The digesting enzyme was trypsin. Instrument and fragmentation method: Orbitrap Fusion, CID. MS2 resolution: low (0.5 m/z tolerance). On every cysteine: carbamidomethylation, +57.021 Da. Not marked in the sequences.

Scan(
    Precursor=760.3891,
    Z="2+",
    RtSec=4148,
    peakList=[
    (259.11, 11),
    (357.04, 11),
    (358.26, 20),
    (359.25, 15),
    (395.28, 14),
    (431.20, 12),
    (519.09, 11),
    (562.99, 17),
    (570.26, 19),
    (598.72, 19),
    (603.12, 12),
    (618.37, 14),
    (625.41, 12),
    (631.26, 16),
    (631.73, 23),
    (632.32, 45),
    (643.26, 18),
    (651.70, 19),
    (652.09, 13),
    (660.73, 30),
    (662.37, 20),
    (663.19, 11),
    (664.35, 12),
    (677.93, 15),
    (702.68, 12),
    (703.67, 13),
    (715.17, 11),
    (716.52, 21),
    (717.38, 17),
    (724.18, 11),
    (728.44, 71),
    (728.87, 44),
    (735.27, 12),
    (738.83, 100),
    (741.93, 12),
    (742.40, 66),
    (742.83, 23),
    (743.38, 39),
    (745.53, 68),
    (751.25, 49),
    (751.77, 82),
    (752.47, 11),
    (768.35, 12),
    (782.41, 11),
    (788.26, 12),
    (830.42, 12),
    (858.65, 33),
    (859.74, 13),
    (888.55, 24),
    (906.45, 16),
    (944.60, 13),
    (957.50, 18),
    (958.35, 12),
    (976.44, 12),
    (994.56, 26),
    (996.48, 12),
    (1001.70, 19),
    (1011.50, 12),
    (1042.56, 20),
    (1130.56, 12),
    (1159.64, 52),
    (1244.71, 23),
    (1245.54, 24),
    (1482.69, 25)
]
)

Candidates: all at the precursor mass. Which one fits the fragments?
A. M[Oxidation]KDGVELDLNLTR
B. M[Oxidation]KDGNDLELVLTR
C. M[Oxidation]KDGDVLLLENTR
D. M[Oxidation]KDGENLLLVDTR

C - M[Oxidation]KDGDVLLLENTR.

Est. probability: 0.99
Fragment annotation:
259.11: b_2-NH3
431.20: b_4-NH3
632.32: y_5
662.37: b_6
663.19: b_6 13C
728.44: y_6-NH3
745.53: y_6
751.77: precursor-H2O 2+
858.65: y_7
859.74: y_7 13C
888.55: b_8
1001.70: b_9
1130.56: b_10
1244.71: y_11 or b_11